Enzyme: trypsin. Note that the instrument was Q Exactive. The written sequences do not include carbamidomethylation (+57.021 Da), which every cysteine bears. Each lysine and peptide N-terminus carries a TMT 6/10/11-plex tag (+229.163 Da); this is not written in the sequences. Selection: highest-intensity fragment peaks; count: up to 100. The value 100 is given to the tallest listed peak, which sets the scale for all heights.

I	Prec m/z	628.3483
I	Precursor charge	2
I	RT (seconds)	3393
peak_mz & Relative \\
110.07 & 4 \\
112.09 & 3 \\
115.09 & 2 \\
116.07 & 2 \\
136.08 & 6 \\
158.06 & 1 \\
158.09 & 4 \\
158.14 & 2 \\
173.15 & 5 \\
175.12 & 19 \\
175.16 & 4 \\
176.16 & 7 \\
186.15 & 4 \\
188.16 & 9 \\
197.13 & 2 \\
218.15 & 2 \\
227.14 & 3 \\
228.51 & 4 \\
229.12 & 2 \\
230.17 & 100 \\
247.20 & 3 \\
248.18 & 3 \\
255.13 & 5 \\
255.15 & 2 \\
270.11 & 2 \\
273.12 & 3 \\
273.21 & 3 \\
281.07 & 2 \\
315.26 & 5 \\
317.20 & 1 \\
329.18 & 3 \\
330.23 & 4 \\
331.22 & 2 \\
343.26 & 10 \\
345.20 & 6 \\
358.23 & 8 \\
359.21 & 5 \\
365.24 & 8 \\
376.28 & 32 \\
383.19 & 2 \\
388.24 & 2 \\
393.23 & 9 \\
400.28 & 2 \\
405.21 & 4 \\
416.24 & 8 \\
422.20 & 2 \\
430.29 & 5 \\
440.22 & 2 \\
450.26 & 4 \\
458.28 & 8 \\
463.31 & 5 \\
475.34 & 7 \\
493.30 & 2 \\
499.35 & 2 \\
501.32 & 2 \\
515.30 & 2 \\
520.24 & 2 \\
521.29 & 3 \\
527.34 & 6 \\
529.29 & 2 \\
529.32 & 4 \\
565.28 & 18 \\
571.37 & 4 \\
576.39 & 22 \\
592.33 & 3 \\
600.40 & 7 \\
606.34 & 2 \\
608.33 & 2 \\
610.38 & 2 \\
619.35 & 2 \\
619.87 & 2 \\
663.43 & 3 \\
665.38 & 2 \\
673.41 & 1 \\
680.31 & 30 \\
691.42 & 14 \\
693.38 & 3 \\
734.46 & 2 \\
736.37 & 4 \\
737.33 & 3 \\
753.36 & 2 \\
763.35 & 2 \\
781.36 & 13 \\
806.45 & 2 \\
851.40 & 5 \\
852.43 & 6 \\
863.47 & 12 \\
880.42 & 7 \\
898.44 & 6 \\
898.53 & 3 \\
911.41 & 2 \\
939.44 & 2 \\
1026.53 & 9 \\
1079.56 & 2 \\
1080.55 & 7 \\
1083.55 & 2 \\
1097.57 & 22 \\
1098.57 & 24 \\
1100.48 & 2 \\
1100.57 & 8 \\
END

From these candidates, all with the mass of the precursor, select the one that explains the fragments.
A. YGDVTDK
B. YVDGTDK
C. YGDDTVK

Answer: C, YGDDTVK. Match counts for b and y ions: 8 for A, 4 for B and 12 for C.

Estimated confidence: very strong
Ions assigned: imm(Y) = 136.08, whole tag = 230.17, a1 = 365.24, y1 = 376.28, b1 = 393.23, b2 = 450.26, y2 = 475.34, b3 = 565.28, y3 = 576.39, precursor-H2O++ = 619.35, y4-H2O = 673.41, b4 = 680.31, y4 = 691.42, a5 = 753.36, b5-H2O = 763.35, b5 = 781.36, y5 = 806.45, a6 = 852.43, y6 = 863.47, b6 = 880.42
Apparently also in the isolation window: QYATVSK, charge 2, m/z 627.88; its peaks: y2 = 463.31, b2 = 521.29, b3 = 592.33, y4 = 663.43, b4 = 693.38, y5 = 734.46